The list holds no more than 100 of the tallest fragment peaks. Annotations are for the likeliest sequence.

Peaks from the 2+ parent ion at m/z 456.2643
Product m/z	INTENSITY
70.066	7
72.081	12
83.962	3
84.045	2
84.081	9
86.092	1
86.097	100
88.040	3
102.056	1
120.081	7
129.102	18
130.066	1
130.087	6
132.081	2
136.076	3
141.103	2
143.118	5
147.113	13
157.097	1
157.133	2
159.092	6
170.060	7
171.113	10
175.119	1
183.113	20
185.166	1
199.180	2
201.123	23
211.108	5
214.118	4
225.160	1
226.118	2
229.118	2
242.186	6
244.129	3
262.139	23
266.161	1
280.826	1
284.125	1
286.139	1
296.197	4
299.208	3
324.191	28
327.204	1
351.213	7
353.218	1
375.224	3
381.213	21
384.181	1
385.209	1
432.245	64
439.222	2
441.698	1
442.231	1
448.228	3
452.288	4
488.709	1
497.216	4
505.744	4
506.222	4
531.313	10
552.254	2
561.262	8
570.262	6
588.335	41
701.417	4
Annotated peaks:
* 147.113 = y_1
* 262.139 = y_2
* 375.224 = y_3
* 432.245 = y_4
* 531.313 = y_5
* 266.161 = y_5^2+
* 588.335 = y_6
* 701.417 = y_7
* 351.213 = y_7^2+
* 211.108 = b_2
* 324.191 = b_3
* 381.213 = b_4
* 129.102 = y_1-18
* 130.087 = y_1-17
* 244.129 = y_2-18
* 84.045 = a_1
* 183.113 = a_2
* 296.197 = a_3
* 353.218 = a_4
* 143.118 = internal LG-28
* 157.097 = internal GV
* 171.113 = internal LG
* 201.123 = internal LD-28
* 214.118 = internal GVG
* 229.118 = internal LD
* 286.139 = internal GLD
* 327.204 = internal LGVG
* 385.209 = internal VGLD
* 72.081 = imm V
* 84.081 = imm K-17
* 86.097 = imm L/I
* 88.040 = imm D
Possible peptides:
1) (pyro)-QVLGVGLDK	high
PTMs: cyclisation to pyroglutamate on the N-terminus
Formula: C41H70N10O13
Theoretical neutral mass: 910.5124 Da
Mass error: +1.8 ppm
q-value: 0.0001
Protein: Uncharacterized protein (PSYICH_LOCUS3200, A0A9P0CL25)
Measured neutral mass: 910.514 Da

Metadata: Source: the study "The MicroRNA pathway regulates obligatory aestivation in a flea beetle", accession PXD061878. This one is from Psylliodes chrysocephalus. The sample: material: whole body, adult females (pool of 4). Proteins were cut into peptides with trypsin. Spectra were recorded on Q Exactive using HCD fragmentation.